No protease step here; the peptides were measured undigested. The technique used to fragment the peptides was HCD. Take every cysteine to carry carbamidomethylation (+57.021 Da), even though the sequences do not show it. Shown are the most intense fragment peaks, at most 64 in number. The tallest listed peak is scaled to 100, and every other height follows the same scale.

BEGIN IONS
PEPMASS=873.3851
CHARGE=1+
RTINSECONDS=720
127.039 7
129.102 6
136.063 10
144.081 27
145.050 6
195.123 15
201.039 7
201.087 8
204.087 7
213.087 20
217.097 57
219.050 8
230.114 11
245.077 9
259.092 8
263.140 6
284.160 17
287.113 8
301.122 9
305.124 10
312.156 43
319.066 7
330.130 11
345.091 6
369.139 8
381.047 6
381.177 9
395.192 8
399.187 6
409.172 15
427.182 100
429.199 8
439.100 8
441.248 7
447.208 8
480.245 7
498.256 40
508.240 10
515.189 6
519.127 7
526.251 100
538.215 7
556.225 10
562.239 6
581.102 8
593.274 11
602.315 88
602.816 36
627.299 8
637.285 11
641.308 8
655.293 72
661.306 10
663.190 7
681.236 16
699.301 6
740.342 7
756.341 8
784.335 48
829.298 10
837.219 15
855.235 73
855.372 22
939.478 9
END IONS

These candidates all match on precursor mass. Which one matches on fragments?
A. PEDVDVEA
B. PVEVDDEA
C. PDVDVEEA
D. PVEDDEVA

C fits best. A count of matched b and y ions gives 3 for A, 2 for B, 9 for C and 2 for D.

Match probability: 99%
Fragment matches:
427.182 → b4
526.251 → b5
655.293 → b6
784.335 → b7
312.156 → b3
498.256 → a5
855.372 → p-H2O
213.087 → b2
284.160 → a3
409.172 → b4-H2O
330.130 → y3-H2O
637.285 → b6-H2O
508.240 → b5-H2O
661.306 → y6
201.087 → y2-H2O
627.299 → a6
429.199 → y4-H2O
756.341 → a7
259.092 → int. EE
447.208 → y4
562.239 → y5
399.187 → a4